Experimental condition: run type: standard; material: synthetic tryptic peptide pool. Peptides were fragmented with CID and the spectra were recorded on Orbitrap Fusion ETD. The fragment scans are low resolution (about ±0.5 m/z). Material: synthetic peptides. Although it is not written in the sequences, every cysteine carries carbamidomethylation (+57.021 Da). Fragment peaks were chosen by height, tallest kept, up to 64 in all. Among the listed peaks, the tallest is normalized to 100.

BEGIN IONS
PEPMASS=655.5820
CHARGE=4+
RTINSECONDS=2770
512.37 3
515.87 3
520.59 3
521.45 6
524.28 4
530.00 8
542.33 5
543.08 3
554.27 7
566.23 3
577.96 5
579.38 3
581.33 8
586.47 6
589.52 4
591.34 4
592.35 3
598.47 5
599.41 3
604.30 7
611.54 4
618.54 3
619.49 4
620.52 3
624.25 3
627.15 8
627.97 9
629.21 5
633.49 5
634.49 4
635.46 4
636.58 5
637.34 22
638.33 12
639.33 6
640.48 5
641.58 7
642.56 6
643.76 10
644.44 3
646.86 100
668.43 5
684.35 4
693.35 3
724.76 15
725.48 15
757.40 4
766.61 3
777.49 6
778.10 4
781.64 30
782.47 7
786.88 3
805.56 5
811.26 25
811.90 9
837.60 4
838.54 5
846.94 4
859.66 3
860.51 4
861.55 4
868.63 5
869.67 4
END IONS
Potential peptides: {"STTWKLNNLLLNDYWVHNEMK": "99%"}
Modifications: none
Elemental formula: C119H179N31O34S
Precursor error: +1.4 ppm
Bond coverage: 3 of 20
Observed mass: 2618.299 Da
Order taken from the database: S1-T2, T3-K5, L6-L10, L11-K21
Assignments:
m/z 604.30: b(5)+
m/z 724.76: y(11)++
m/z 781.64: y(12)++ or b(19)+++
m/z 811.26: y(19)+++